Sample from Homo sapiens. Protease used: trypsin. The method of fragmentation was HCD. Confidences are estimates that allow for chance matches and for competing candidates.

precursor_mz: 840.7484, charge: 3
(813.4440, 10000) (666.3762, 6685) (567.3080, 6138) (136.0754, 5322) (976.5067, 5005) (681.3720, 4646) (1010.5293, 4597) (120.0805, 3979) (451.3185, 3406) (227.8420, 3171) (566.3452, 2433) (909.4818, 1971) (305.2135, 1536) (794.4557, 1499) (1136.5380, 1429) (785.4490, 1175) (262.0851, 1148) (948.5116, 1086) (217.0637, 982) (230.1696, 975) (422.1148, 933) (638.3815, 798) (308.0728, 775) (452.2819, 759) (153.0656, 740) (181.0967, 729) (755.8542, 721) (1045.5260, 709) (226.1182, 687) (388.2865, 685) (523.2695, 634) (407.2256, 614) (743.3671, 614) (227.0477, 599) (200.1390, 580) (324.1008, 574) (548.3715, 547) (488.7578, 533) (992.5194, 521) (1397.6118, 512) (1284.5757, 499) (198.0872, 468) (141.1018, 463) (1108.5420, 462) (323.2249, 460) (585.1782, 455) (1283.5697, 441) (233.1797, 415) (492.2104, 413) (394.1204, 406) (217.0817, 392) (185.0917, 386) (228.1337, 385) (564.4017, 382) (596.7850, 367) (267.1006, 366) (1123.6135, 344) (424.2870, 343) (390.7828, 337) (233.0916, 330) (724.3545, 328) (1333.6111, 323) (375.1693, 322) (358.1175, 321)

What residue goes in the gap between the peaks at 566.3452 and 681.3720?
Gap 115.0268: aspartate (D), residue mass 115.0269.

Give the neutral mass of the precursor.
Neutral mass = 3 × (m/z − 1.00728) = 2519.223 Da.

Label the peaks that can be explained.
451.3185 y1 | 566.3452 y2 | 681.3720 y3 | 794.4557 y4 | 909.4818 y5 | 1010.5293 y6 | 1123.6135 y7 | 452.2819 b1 | 567.3080 b2 | 666.3762 b3 | 813.4440 b4 | 976.5067 b5 | 1136.5380 b6 | 1283.5697 b7 | 1397.6118 b8 | 992.5194 y6-H2O | 1333.6111 b8-CH4SO | 424.2870 a1 | 638.3815 a3 | 785.4490 a4 | 948.5116 a5 | 1108.5420 a6 | 200.1390 int(NI-CO) | 217.0817 int(TD) | 228.1337 int(NI) | 262.0851 int(M[+15.9949]N) | 308.0728 int(C[+57.0215]M[+15.9949]) | 324.1008 int(YC[+57.0215]) | 375.1693 int(M[+15.9949]NI) | 422.1148 int(C[+57.0215]M[+15.9949]N) | 585.1782 int(YC[+57.0215]M[+15.9949]N) | 120.0805 imm(F) | 136.0754 imm(Y) | 305.2135 tag ion | 1284.5757 b7 iso1

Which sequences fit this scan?
[+304.2071]-FDVFYC[+57.0215]M[+15.9949]NITDIDDK[+304.2071]
Match probability: 99%

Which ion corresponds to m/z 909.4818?
The ion y5 gives the peak at m/z 909.4818; it corresponds to the last 5 residues (DIDDK), charge 1+.